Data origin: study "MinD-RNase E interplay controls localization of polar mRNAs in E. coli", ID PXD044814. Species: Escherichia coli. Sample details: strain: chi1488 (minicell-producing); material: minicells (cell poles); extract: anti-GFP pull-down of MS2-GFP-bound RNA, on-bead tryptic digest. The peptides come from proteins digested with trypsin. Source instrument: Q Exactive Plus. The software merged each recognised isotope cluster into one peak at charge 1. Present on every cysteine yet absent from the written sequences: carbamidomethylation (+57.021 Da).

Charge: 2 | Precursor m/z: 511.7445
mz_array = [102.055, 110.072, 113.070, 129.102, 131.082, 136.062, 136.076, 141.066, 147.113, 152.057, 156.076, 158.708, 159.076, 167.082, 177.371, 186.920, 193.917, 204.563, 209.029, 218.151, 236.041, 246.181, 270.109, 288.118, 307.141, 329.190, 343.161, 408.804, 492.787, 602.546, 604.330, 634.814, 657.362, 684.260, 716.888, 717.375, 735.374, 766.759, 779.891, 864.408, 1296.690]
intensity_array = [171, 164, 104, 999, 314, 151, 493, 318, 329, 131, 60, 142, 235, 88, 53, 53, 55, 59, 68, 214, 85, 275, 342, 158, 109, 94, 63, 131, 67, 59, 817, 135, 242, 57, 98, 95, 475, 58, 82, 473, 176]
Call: GTEMSADIAK
How sure: firm
Alternative assignments: none
Modified residues: none; Calculated mass: 1021.4750 Da; Mass error: -0.6 ppm; Cleavages seen: 5 of 9; Source protein: Periplasmic pH-dependent serine endoprotease DegQ (degQ, P39099); Position in protein: 273-282; Organism: Escherichia coli; Precursor neutral mass: 1021.474 Da; Order not fixed by the main ion series: G1-T2, S5-I8
Fragment annotation: 102.06 [immonium E]; 129.10 [y1-H2O]; 131.08 [a2]; 141.07 [b2-H2O]; 147.11 [y1]; 159.08 [b2]; 218.15 [y2]; 270.11 [b3-H2O]; 288.12 [b3]; 604.33 [y6]; 735.37 [y7]; 864.41 [y8]